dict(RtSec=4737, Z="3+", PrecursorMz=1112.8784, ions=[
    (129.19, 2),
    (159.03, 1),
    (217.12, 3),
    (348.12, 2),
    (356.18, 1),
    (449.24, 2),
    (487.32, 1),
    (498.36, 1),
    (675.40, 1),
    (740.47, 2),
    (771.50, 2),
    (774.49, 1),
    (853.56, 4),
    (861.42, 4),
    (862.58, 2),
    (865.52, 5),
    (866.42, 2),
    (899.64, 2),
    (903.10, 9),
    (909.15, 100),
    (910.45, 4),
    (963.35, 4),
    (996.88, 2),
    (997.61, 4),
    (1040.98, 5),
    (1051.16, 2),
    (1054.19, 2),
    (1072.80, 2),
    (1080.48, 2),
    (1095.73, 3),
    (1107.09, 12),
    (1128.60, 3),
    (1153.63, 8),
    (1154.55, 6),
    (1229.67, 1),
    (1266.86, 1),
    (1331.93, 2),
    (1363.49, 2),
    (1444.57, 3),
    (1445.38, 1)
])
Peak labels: {"prec-H2O+++": 1107.09, "y(27)+++": 1040.98, "y(8)": 861.42, "y(25)++": 1444.57, "b(2)": 217.12, "y(11)": 1128.60, "b(16)++": 996.88, "b(4)": 449.24, "y(1)-H2O": 129.19, "y(8) isotope": 862.58, "b(3)": 348.12, "y(7)": 774.49, "y(12)": 1229.67}
Candidate peptides:
- SEMTPEELQKREEEEFN(+0.98)TGPLSVLTQSVK	toss-up
- SEMTPEELQ(+0.98)KREEEEFNTGPLSVLTQSVK	long shot
- SEMTPEELQKREEEEFNTGPLSVLTQSVK isolated at M+1	long shot
- SEMTPEELQKR(+0.98)EEEEFNTGPLSVLTQSVK	long shot
Protein match: Small nuclear ribonucleoprotein Sm D2 (Snrpd2, P62317)
Position in protein: 9-37
Protein's organism: Mus musculus
Neutral mass: 3335.613 Da

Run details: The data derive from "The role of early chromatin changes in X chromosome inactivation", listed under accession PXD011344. Species: Mus musculus. Conditions of this sample: strain: TX1072 female embryonic stem cell line or derived clone; material: embryonic stem cell nuclear extract; extract: anti-FLAG immunoprecipitation, on-bead digest. The proteins were cleaved with trypsin. The mass spectrometer used was Orbitrap Fusion, with HCD as the fragmentation method. MS2 resolution: low (0.5 m/z tolerance).